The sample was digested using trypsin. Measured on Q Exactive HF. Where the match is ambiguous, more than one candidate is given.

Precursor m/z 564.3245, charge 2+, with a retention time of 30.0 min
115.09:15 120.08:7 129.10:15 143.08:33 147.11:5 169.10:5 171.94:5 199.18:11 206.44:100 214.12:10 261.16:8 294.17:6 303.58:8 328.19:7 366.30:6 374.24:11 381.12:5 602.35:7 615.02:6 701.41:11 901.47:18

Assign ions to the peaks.
- a2, 115.09
- y1-H2O, 129.10
- b2, 143.08
- y1, 147.11
- b3, 214.12
- y2, 261.16
- internal-VVE, 328.19
- y3, 374.24
- y5, 602.35
- y6, 701.41

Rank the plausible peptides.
{"AAANVVEVLNK": 0.99}

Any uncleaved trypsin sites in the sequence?
No missed sites.

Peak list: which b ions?
b2 and b3.

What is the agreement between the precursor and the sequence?
Compared with the calculated m/z (564.3246), the error amounts to -0.2 ppm.